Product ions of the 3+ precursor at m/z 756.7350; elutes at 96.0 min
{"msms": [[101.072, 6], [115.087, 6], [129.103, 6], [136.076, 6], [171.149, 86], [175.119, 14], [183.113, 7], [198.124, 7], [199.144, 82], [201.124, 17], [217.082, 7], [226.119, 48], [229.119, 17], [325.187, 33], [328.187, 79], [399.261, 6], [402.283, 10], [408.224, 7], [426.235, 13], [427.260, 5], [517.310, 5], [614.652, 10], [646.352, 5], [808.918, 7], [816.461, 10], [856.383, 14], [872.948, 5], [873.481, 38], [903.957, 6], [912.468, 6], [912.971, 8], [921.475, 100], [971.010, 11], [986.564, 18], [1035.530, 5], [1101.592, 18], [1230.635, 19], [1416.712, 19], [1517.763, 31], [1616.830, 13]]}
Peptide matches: {"VVEVPQVTWEDIGGLEDVKR": "99%"}
Modified residues: none; Chemical formula: C101H162N26O33; Mass error: +1.5 ppm; Source protein: Transitional endoplasmic reticulum ATPase (VCP, P55072); Residues: 468-487; Protein's organism: Homo sapiens
Peak identities: y16 2+ = 921.475; a2 = 171.149; b2 = 199.144; b3 = 328.187; internal PQ = 226.119; y8 = 873.481; internal VPQ = 325.187; y13 = 1517.763; y12 = 1416.712; y11 = 1230.635; y10 = 1101.592; y9 = 986.564; internal VE = 229.119; internal VT = 201.124; y1 = 175.119; internal PQVT = 426.235; y14 = 1616.830; y17 2+ = 971.010; y7 = 816.461; y3 = 402.283; y16-H2O 2+ 13C = 912.971; y14 2+ = 808.918; internal VT-H2O = 183.113; internal PQ-CO = 198.124; a4 = 399.261; Q immonium = 101.072; y16-H2O 2+ = 912.468; y5 = 646.352; y15 2+ = 872.948; b4 = 427.260; y4 = 517.310; y18 2+ = 1035.530

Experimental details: Species sampled: Homo sapiens. The sample: material: saliva; clinical group: healthy; fraction: 1. Fragmentation = HCD.